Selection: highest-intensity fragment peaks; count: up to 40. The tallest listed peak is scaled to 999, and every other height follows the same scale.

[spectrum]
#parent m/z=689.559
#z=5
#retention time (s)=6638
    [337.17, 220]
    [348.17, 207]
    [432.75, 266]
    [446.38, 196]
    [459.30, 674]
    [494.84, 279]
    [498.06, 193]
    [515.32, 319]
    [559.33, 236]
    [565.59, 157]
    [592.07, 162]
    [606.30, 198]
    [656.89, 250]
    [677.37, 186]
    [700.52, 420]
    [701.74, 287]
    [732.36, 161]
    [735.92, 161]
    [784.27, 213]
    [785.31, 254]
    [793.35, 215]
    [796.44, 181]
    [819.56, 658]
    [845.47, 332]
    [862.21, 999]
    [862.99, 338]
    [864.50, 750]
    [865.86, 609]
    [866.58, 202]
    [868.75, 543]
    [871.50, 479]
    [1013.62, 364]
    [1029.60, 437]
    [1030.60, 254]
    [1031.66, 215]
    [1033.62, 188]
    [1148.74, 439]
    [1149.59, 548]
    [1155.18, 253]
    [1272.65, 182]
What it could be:
  MPEAAPPVAPAPAAPTPAAPAPAPSWPLSSSVPSQK: 90%
Molecular formula: C157H243N39O46S | Calculated monoisotopic mass: 3442.7595 Da | Intensity explained: 37% | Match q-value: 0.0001 | Protein match: Cellular tumor antigen p53 (TP53, P04637) | Position in protein: 66-101
Peak annotations: 432.75 is b(9)^2, 459.30 is y(4), 515.32 is y(10)^2, 565.59 is b(12)^2, 700.52 is y(13)^2, 732.36 is y(7), 793.35 is b(8), 819.56 is y(8) or b(18)^2, 864.50 is b(9), 868.75 is y(17)^2, 1029.60 is y(10), 1030.60 is y(10) 13C

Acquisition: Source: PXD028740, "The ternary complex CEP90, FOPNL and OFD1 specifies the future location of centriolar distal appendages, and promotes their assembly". This sample is of Homo sapiens origin. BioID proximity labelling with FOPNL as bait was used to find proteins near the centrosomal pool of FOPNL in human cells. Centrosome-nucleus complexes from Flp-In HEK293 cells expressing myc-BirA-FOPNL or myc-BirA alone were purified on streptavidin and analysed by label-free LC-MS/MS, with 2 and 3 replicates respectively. Experimental condition: strain: HEK293 Flp-In T-REx; material: centrosome-nucleus complexes; extract: streptavidin pull-down (BioID). The proteins had been digested by trypsin. Instrument = Orbitrap Fusion; fragmentation = CID. MS2 resolution: low (0.5 m/z tolerance).